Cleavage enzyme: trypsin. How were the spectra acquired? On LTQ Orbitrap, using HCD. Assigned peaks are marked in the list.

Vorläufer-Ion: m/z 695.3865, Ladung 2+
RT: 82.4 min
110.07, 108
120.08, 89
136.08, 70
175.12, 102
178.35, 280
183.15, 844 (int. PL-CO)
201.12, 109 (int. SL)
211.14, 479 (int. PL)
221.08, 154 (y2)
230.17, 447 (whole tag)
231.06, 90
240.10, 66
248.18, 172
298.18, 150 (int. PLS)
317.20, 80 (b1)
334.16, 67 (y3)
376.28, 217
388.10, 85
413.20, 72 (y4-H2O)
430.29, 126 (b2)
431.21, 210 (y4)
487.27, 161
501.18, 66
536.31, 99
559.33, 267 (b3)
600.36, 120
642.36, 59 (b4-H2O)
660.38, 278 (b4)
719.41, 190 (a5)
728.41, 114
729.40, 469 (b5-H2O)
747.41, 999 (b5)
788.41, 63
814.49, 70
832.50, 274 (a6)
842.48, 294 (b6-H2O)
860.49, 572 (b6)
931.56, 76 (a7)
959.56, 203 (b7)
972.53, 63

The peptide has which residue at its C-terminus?
Residue: aspartate (D).

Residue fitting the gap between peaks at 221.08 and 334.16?
With a residue mass of 113.08, leucine or isoleucine (L/I) matches the gap of 113.08.

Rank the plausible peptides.
[TMT6plex]-SLETSLVPLSD [0.99]